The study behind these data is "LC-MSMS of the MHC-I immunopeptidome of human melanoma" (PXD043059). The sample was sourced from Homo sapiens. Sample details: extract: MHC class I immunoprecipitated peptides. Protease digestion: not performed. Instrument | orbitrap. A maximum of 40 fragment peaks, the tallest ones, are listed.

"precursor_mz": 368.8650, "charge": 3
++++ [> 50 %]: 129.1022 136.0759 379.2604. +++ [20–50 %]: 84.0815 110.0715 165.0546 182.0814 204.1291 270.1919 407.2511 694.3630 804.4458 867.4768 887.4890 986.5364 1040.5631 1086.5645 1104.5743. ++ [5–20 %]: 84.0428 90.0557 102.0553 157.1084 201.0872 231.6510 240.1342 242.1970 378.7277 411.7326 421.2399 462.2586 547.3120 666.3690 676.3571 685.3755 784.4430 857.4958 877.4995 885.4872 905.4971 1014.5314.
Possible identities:
- RIHTGEKTY, 0.99
Explained intensity: 54%
Bonds covered: 5 of 8
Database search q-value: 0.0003
Measured neutral mass: 1103.573 Da
Fragment ions: 182.08 = y1 | 270.19 = b2 | 407.25 = b3 | 204.13 = b3++ | 694.36 = b6 | 411.73 = b7++ | 462.26 = b8++ | 547.31 = b5-H2O | 676.36 = b6-H2O | 804.45 = b7-H2O | 905.50 = b8-H2O | 242.20 = a2 | 379.26 = a3 | 666.37 = a6 | 1104.57 = parent | 84.08 = imm(K-NH3) | 102.06 = imm(E) | 110.07 = imm(H) | 136.08 = imm(Y)